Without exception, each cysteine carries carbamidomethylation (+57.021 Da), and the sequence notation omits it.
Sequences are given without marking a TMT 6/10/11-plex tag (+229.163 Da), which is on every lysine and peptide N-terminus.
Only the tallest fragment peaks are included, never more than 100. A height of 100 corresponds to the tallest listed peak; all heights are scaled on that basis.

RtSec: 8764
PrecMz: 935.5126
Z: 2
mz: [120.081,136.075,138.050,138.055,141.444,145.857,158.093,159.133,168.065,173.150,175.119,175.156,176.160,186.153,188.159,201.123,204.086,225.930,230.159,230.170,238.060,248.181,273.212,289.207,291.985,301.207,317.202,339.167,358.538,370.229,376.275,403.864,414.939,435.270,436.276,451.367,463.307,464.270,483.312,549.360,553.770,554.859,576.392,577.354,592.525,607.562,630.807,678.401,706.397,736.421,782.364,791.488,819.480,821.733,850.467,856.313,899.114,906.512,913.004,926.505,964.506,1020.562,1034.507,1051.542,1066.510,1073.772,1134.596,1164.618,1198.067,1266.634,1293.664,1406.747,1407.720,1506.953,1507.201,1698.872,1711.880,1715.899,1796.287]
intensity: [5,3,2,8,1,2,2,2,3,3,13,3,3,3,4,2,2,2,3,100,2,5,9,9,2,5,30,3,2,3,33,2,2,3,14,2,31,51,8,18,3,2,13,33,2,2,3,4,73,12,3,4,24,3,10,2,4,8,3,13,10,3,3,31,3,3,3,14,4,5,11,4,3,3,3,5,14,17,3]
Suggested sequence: SFIEISNNCLSK (confidence 0.99)
PTMs: only the fixed ones
Elemental formula: C76[13C]8H138N18[15N]2O25S
Monoisotopic mass: 1869.0072 Da
Precursor error: +1.9 ppm
Share of listed intensity explained: 75%
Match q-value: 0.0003
Neutral mass: 1869.011 Da
Assigned peaks: 120.081 immonium F, 201.123 int(IS), 230.170 cleaved tag, 289.207 a1, 317.202 b1, 376.275 y1, 436.276 a2, 463.307 y2, 464.270 b2, 549.360 a3, 576.392 y3, 577.354 b3, 678.401 a4, 706.397 b4, 736.421 y4, 791.488 a5, 819.480 b5, 850.467 y5, 906.512 b6, 926.505 precursor-H2O^2+, 964.506 y6, 1020.562 b7, 1034.507 y7-NH3, 1051.542 y7, 1134.596 b8, 1164.618 y8, 1293.664 y9, 1406.747 y10, 1407.720 b10

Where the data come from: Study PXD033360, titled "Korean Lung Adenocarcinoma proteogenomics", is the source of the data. Species of origin: Homo sapiens. Sample conditions: material: lung tissue; clinical group: never-smoker lung adenocarcinoma without EGFR or ALK alteration; extract: tryptic peptides, high-pH reversed-phase fraction, global proteome; fraction: 10. Proteolytic enzyme: trypsin. MS2 spectra: HCD, acquired on Q Exactive.